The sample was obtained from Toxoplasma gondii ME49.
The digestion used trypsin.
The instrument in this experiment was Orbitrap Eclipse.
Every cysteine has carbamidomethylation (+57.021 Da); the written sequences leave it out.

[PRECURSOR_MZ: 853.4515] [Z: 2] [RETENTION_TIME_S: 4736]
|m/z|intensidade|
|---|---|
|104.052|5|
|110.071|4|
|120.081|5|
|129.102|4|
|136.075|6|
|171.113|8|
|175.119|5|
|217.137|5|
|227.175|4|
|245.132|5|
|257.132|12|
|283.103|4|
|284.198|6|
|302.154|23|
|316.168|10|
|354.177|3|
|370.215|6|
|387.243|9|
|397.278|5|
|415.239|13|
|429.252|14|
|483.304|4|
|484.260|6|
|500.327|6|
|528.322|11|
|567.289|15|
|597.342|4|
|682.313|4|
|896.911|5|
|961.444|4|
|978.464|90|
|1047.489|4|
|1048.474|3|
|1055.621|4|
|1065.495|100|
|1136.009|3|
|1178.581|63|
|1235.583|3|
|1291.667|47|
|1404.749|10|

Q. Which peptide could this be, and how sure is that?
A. VAMILLSPAQDQYTR
Reliability: 0.99
Competing matches: none found

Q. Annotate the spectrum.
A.
imm(M) 104.052
imm(Y) 136.075
b2 171.113
y1 175.119
int. MI-CO 217.137
int. IL 227.175
int. MI 245.132
b3 302.154
int. AMI 316.168
a4 387.243
b4 415.239
int. AMIL 429.252
a5 500.327
b5 528.322
y4 567.289
y5 682.313
y8-NH3 961.444
y8 978.464
y9-H2O 1047.489
y9-NH3 1048.474
y9 1065.495
y10 1178.581
y11 1291.667
y12 1404.749

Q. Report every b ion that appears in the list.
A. b2, b3, b4 and b5.

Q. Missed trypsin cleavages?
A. None.